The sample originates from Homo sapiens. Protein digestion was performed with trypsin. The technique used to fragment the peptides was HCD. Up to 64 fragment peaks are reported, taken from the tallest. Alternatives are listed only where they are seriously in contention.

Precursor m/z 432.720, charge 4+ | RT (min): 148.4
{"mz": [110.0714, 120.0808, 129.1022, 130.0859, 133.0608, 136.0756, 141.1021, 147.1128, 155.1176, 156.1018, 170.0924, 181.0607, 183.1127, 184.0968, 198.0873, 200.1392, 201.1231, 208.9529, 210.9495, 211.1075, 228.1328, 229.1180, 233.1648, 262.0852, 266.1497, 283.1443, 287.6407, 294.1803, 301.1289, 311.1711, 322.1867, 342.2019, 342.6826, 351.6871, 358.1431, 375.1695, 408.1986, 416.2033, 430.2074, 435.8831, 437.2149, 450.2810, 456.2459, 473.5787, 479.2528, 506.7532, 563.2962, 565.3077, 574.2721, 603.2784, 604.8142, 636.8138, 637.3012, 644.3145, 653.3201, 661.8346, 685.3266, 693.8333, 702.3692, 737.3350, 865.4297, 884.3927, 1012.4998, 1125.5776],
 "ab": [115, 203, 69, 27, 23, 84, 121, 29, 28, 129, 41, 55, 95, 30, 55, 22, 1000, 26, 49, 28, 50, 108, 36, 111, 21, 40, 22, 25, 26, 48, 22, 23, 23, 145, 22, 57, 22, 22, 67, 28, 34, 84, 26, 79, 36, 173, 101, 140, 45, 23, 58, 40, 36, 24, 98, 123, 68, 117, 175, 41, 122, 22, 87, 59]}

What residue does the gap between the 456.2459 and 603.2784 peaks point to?
Gap of 147.0325 observed, consistent with residue mass 147.0354 for methionine (M) with oxidation.

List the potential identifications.
DIINM[Oxidation]LFYHDRFK
Reliability: 99%

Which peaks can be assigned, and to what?
a2 = 201.1231, imm F = 120.0808, y5 = 702.3692, y7^2 = 506.7532, y5^2 = 351.6871, y4 = 565.3077, y10-64^2 = 661.8346, y6 = 865.4297, y10^2 = 693.8333, imm H = 110.0714, internal NM[Oxidation] = 262.0852, b2 = 229.1180, y8^2 = 563.2962, y7 = 1012.4998, imm Y = 136.0756, y3 = 450.2810, y1-18 = 129.1022, y10-17^2 = 685.3266, y8 = 1125.5776, y9-64^2 = 604.8142, internal INM[Oxidation] = 375.1695, internal IN = 228.1328, y9^2 = 636.8138, y1 = 147.1128, b2-18 = 211.1075, y1-17 = 130.0859, internal YH = 301.1289, b4 = 456.2459, y2 = 294.1803, b3 = 342.2019, y5-18^2 = 342.6826, b5 = 603.2784, internal IN-28 = 200.1392

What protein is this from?
Glycogen phosphorylase, liver form (PYGL, P06737), residues 761 to 773.

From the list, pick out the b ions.
b2, b3, b4 and b5.

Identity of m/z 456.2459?
The peak at m/z 456.2459 comes from b4, that is, the first 4 residues (DIIN), charge 1+.

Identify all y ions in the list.
y1, y2, y3, y4, y5, y6, y7, y8, y9 and y10.